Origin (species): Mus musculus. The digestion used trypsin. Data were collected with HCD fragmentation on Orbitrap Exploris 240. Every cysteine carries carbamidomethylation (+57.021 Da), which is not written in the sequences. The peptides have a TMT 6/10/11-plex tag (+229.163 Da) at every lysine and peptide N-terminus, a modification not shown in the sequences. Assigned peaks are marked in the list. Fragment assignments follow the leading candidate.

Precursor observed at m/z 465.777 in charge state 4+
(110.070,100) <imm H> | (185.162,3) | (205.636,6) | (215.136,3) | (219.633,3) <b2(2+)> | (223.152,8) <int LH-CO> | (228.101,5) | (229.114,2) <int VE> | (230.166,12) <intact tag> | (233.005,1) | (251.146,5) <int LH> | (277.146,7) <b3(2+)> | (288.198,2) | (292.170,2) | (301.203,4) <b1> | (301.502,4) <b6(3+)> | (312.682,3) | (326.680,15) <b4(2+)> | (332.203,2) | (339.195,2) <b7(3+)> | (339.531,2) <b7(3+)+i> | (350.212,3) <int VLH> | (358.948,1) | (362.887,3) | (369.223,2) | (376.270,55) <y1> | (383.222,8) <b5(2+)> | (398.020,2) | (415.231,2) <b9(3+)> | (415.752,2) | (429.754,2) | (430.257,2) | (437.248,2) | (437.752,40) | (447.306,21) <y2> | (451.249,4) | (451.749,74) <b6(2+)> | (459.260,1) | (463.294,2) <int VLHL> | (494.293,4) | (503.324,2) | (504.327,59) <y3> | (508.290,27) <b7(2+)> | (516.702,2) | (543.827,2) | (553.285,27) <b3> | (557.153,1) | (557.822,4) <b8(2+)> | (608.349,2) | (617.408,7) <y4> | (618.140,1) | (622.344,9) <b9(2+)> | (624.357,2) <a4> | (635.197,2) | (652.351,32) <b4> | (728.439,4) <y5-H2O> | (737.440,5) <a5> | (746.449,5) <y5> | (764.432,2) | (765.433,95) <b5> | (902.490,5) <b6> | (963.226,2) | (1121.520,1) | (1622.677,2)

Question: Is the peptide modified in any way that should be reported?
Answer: The answer is no.

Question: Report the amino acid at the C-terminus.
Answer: Lysine, symbol K.

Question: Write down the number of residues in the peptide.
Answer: 13 residues long.

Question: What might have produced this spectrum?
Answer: AHDVLHLVELGAK (0.99)

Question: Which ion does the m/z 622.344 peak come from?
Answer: m/z 622.344 is due to b9(2+), that is, the first 9 residues (AHDVLHLVE), charge 2+.